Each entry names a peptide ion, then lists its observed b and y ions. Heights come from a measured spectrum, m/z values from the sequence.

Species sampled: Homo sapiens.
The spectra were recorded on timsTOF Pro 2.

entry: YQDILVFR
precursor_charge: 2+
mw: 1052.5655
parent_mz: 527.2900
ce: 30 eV
ions:
  - [292.129, 0.25, "b2"]
  - [322.187, 0.25, "y2"]
  - [407.156, 0.23, "b3"]
  - [421.256, 0.43, "y3"]
  - [520.240, 0.19, "b4"]
  - [534.340, 0.44, "y4"]
  - [647.424, 0.40, "y5"]
  - [762.451, 1.00, "y6"]
  - [890.509, 0.19, "y7"]

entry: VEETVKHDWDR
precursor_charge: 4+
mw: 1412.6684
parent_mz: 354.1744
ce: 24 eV
ions:
  - [296.130, 0.10, "y4++"]
  - [364.659, 1.00, "y5++"]
  - [476.225, 0.27, "y3"]
  - [591.252, 0.37, "y4"]
  - [728.311, 0.54, "y5"]
  - [856.406, 0.41, "y6"]
  - [955.474, 0.52, "y7"]

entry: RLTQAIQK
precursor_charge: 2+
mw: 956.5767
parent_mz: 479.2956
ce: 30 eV
ions:
  - [371.240, 0.64, "b3"]
  - [499.299, 0.51, "b4"]
  - [570.336, 0.88, "b5"]
  - [683.420, 1.00, "b6"]
  - [811.478, 0.69, "b7"]

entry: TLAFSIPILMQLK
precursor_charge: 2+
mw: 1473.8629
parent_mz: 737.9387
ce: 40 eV
ions:
  - [260.197, 1.00, "y2"]
  - [286.176, 0.40, "b3"]
  - [842.517, 0.13, "y7"]
  - [1042.633, 0.21, "y9"]
  - [1260.738, 0.10, "y11"]

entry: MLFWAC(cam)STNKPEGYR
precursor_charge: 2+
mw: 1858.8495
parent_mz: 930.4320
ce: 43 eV
ions:
  - [245.132, 0.35, "b2"]
  - [338.182, 0.30, "y2"]
  - [392.200, 0.42, "b3"]
  - [395.204, 0.21, "y3"]
  - [578.280, 0.17, "b4"]
  - [621.299, 1.00, "y5"]
  - [649.317, 0.08, "b5"]
  - [749.394, 0.54, "y6"]
  - [809.347, 0.06, "b6"]
  - [863.437, 0.46, "y7"]
  - [964.485, 0.37, "y8"]
  - [1051.517, 0.09, "y9"]
  - [1211.547, 0.29, "y10"]
  - [1282.584, 0.48, "y11"]
  - [1468.664, 0.36, "y12"]
  - [1615.732, 0.18, "y13"]

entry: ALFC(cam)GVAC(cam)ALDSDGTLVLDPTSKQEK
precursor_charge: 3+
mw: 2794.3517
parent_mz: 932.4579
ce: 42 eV
ions:
  - [332.197, 0.73, "b3"]
  - [492.228, 0.34, "b4"]
  - [549.249, 0.55, "b5"]
  - [648.317, 0.15, "b6"]
  - [719.354, 0.33, "b7"]
  - [817.441, 0.48, "y7"]
  - [866.934, 0.15, "y16++"]
  - [932.468, 0.33, "y8"]
  - [950.422, 0.15, "b9"]
  - [958.994, 0.64, "y18++"]
  - [1039.010, 0.39, "y19++"]
  - [1045.552, 0.34, "y9"]
  - [1074.528, 1.00, "y20++"]
  - [1144.621, 0.54, "y10"]
  - [1152.573, 0.15, "y22++"]
  - [1232.588, 0.15, "y23++"]
  - [1530.801, 0.16, "y14"]
  - [1617.833, 0.18, "y15"]

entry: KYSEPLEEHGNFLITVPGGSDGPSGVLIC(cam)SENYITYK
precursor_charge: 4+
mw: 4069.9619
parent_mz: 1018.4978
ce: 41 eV
ions:
  - [411.224, 0.69, "y3"]
  - [524.308, 0.52, "y4"]
  - [716.331, 0.35, "b12++"]
  - [829.415, 0.52, "b14++"]
  - [872.435, 0.63, "y15++"]
  - [879.938, 0.35, "b15++"]
  - [929.473, 0.22, "b16++"]
  - [930.457, 1.00, "y7"]
  - [1017.489, 0.51, "y8"]
  - [1177.519, 0.94, "y9"]
  - [1256.603, 0.48, "b24++"]
  - [1290.604, 0.60, "y10"]
  - [1391.190, 0.57, "b27++"]
  - [1559.777, 0.22, "y13"]

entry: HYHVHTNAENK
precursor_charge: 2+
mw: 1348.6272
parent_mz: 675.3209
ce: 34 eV
ions:
  - [261.156, 0.61, "y2"]
  - [301.130, 0.41, "b2"]
  - [537.257, 0.68, "b4"]
  - [575.278, 1.00, "y5"]
  - [676.326, 0.46, "y6"]
  - [813.385, 0.62, "y7"]
  - [912.453, 0.12, "y8"]
  - [960.443, 0.62, "b8"]
  - [1049.512, 0.12, "y9"]
  - [1089.486, 0.56, "b9"]

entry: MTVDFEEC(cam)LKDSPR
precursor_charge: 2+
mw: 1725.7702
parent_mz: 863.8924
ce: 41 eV
ions:
  - [272.172, 0.47, "y2"]
  - [359.204, 1.00, "y3"]
  - [447.191, 0.64, "b4"]
  - [474.231, 0.63, "y4"]
  - [594.259, 0.40, "b5"]
  - [602.326, 0.25, "y5"]
  - [875.440, 0.36, "y7"]
  - [1004.483, 0.25, "y8"]
  - [1133.526, 0.46, "y9"]
  - [1368.581, 0.52, "b11"]
  - [1395.621, 0.16, "y11"]
  - [1494.689, 0.17, "y12"]
  - [1595.737, 0.08, "y13"]

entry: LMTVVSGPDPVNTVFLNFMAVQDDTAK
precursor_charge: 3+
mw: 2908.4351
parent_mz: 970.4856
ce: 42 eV
ions:
  - [434.225, 0.40, "y4"]
  - [445.248, 0.48, "b4"]
  - [544.316, 0.87, "b5"]
  - [563.266, 0.40, "y10++"]
  - [631.348, 0.21, "b6"]
  - [688.370, 0.16, "b7"]
  - [776.378, 0.40, "y7"]
  - [847.416, 0.17, "y8"]
  - [907.443, 0.16, "y16++"]
  - [978.456, 0.44, "y9"]
  - [1125.525, 0.67, "y10"]
  - [1140.054, 0.54, "y21++"]
  - [1183.570, 0.17, "y22++"]
  - [1239.567, 1.00, "y11"]
  - [1311.661, 0.16, "b13"]
  - [1333.163, 0.33, "y25++"]
  - [1352.651, 0.46, "y12"]
  - [1557.798, 0.41, "b15"]

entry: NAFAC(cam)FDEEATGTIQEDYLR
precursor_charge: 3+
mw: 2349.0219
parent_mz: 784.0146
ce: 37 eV
ions:
  - [288.203, 0.44, "y2"]
  - [333.156, 0.19, "b3"]
  - [404.193, 0.07, "b4"]
  - [412.201, 0.30, "y6++"]
  - [451.266, 1.00, "y3"]
  - [519.267, 0.42, "y8++"]
  - [547.777, 0.39, "y9++"]
  - [564.224, 0.07, "b5"]
  - [566.293, 0.76, "y4"]
  - [598.301, 0.20, "y10++"]
  - [695.336, 0.23, "y5"]
  - [698.341, 0.45, "y12++"]
  - [711.292, 0.19, "b6"]
  - [823.394, 0.56, "y6"]
  - [826.319, 0.09, "b7"]
  - [936.479, 0.36, "y7"]
  - [955.361, 0.07, "b8"]
  - [1037.526, 0.18, "y8"]
  - [1084.404, 0.23, "b9"]
  - [1094.548, 0.47, "y9"]
  - [1155.441, 0.32, "b10"]
  - [1195.595, 0.26, "y10"]
  - [1266.632, 0.09, "y11"]
  - [1395.675, 0.08, "y12"]

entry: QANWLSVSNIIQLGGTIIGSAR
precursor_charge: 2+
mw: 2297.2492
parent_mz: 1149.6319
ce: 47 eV
ions:
  - [314.146, 0.82, "b3"]
  - [390.210, 0.13, "y4"]
  - [500.225, 0.39, "b4"]
  - [503.294, 0.28, "y5"]
  - [613.309, 0.54, "b5"]
  - [616.378, 0.64, "y6"]
  - [700.341, 0.12, "b6"]
  - [717.425, 0.58, "y7"]
  - [831.468, 1.00, "y9"]
  - [944.552, 0.56, "y10"]
  - [1072.611, 0.36, "y11"]
  - [1113.569, 0.29, "b10"]
  - [1185.695, 0.12, "y12"]
  - [1226.653, 0.14, "b11"]
  - [1412.822, 0.41, "y14"]
  - [1499.854, 0.26, "y15"]
  - [1524.817, 0.12, "b14"]
  - [1685.954, 0.14, "y17"]

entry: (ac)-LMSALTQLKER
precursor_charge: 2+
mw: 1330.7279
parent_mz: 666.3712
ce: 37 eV
ions:
  - [287.142, 0.28, "b2"]
  - [445.212, 0.47, "b4"]
  - [659.343, 0.12, "b6"]
  - [673.399, 0.27, "y5"]
  - [774.447, 1.00, "y6"]
  - [887.531, 0.38, "y7"]
  - [1028.581, 0.06, "b9"]
  - [1045.600, 0.30, "y9"]